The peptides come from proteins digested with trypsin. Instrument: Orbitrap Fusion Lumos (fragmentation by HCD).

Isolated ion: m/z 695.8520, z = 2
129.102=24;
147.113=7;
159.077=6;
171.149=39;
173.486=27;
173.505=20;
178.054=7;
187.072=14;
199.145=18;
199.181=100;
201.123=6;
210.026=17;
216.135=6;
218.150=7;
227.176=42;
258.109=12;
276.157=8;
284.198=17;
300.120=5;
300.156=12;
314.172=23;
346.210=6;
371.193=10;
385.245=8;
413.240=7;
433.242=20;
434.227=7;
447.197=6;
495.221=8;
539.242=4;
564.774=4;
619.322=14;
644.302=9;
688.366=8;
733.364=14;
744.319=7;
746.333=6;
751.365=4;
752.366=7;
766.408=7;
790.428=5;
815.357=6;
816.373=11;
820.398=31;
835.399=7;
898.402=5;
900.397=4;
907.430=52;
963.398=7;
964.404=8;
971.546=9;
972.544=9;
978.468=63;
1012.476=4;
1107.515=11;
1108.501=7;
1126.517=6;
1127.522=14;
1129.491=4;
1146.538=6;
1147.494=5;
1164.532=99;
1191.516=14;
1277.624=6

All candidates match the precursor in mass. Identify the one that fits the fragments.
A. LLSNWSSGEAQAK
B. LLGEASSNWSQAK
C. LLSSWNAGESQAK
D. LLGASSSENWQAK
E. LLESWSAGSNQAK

LLGEASSNWSQAK, listed as B.

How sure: 99%
Explained peaks:
- a2, 199.18
- y11, 1164.53
- y9, 978.47
- y8, 907.43
- b2, 227.18
- y7, 820.40
- y1-H2O, 129.10
- y4, 433.24
- b3, 284.20
- y5, 619.32
- y6, 733.36
- GE internal, 187.07
- LGE internal, 300.16
- GEA internal, 258.11
- y10, 1107.52
- LGEA internal, 371.19
- a4, 385.25
- y1, 147.11
- b4, 413.24
- y2, 218.15
- y3, 346.21
- y2-NH3, 201.12
- y12, 1277.62
- AS internal, 159.08